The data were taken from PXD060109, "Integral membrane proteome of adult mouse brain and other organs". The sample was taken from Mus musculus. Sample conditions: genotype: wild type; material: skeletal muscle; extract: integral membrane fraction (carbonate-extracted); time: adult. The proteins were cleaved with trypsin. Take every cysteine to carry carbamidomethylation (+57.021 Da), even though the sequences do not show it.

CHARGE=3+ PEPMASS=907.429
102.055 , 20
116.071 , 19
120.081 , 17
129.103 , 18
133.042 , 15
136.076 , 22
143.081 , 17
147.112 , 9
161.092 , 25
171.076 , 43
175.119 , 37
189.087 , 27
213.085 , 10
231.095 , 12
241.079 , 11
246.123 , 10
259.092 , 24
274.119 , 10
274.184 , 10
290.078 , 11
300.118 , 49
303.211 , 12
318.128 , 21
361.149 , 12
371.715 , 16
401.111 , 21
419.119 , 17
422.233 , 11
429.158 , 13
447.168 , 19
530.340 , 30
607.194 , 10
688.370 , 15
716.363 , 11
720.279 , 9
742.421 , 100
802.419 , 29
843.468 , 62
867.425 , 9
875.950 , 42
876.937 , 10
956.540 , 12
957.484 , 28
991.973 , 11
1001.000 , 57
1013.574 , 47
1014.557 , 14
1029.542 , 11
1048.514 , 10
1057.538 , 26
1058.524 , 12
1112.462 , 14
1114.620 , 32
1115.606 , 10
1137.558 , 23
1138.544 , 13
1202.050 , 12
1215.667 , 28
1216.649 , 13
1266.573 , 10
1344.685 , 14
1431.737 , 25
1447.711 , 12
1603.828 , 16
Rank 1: no confident match
Measured neutral mass: 2719.265 Da